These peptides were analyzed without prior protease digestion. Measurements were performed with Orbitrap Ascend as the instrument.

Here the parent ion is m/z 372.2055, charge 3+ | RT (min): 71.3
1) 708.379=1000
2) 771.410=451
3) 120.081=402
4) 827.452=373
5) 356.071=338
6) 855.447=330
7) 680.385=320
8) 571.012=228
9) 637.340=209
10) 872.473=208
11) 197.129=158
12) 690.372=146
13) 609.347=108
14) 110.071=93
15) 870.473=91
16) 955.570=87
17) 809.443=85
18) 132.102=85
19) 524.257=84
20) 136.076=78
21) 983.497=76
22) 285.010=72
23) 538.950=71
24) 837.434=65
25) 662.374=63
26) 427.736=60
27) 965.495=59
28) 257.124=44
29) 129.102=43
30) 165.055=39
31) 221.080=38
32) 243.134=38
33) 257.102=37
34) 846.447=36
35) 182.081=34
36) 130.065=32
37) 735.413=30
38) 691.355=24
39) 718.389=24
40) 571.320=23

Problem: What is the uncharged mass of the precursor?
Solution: In daltons, 1113.595, from (m/z − 1.00728) × 3.

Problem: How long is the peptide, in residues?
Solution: Its length is 9 residues.

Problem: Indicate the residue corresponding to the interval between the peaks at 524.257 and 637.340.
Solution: A gap of 113.083 fits leucine or isoleucine (L/I), residue mass 113.084.

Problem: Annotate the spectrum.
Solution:
132.102	y1
524.257	b4
637.340	b5
708.379	b6
855.447	b7
983.497	b8
243.134	y2-NH3
690.372	b6-H2O
691.355	b6-NH3
837.434	b7-H2O
965.495	b8-H2O
609.347	a5
680.385	a6
827.452	a7
110.071	imm(H)
120.081	imm(F)

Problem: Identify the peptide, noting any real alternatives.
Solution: {"HTRELAFQI": "99%"}